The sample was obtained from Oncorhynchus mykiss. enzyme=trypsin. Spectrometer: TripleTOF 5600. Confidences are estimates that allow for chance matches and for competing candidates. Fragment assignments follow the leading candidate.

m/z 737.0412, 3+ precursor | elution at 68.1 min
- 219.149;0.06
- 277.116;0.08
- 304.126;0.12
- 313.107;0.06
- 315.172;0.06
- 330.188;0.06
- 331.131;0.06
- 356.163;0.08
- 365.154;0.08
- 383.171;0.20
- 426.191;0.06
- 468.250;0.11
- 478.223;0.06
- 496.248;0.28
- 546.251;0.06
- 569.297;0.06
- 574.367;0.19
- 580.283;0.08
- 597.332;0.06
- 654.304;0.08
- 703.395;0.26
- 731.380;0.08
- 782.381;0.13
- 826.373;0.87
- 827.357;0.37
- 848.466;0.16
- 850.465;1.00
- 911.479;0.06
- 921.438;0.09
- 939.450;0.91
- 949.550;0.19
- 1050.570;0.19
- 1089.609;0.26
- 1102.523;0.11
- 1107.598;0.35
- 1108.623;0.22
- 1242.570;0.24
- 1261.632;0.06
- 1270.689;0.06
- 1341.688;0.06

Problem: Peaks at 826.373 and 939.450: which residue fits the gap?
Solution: A difference of 113.077 is observed; it matches leucine or isoleucine (L/I), residue mass 113.084.

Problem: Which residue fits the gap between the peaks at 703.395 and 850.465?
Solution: The interval measures 147.070 and matches phenylalanine (F), residue mass 147.068.

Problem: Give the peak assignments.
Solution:
* 574.367 = y5
* 703.395 = y6 +E
* 850.465 = y7 +F
* 949.550 = y8 +V
* 1050.570 = y9 +T
* 1107.598 = y10 +G
* 1270.689 = y11 +Y
* 383.171 = b4
* 496.248 = b5 +I
* 826.373 = b9
* 939.450 = b10 +I
* 1102.523 = b11 +Y
* 580.283 = b12^2 +G
* 1089.609 = y10-18
* 365.154 = b4-18
* 921.438 = b10-18
* 1242.570 = b13-18
* 731.380 = prec-17^3

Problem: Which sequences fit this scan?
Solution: TGSHITGGDIYGTVFENSLIK
Estimated probability: 99%

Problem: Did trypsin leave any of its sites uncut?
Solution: Zero.

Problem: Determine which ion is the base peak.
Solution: The peak at m/z 850.465 is y7: the last 7 residues (FENSLIK), charge 1+.

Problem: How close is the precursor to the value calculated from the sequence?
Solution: By calculation the m/z is 737.0427, which means an error of -2.0 ppm.